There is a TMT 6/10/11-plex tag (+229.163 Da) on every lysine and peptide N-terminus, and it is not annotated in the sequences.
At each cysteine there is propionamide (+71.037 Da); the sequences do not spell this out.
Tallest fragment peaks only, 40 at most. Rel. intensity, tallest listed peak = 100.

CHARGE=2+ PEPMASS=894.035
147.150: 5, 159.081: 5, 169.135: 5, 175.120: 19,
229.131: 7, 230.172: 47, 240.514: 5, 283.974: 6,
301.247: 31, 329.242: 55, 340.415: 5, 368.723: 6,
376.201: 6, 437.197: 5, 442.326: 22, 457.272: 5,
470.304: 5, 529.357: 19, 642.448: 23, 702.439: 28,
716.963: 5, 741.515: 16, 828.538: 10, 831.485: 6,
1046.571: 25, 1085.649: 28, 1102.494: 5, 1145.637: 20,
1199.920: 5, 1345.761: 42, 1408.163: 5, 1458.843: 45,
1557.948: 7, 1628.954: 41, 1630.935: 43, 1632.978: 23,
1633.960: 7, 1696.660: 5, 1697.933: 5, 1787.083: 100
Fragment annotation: parent (1787.083), b1 (329.242), intact tag (230.172), y13 (1458.843), y12 (1345.761), a1 (301.247), y6 (702.439), b8 (1085.649), y9 (1046.571), b4 (642.448), b2 (442.326), y10 (1145.637), y1 (175.120), b3 (529.357), b5 (741.515), b6 (828.538), y2-NH3 (229.131), y3-NH3 (376.201), y7 (831.485)
Rank 1: VISLVSQEPVLFAR
Probability: 99%
Mods: only the fixed ones | Cleavages seen: 9 of 13 | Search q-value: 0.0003 | Neutral mass: 1786.055 Da

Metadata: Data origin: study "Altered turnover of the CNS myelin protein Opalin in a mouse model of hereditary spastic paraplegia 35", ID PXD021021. Sample source (organism): Mus musculus. The sample: material: brain myelin; mixed conditions: wild type and FA2H knockout at 6, 13 and 17 months. The enzyme used for digestion was trypsin. What were the spectra measured on? LTQ Orbitrap Velos. Where isotope peaks gave a fragment's charge, it was converted to its singly charged m/z.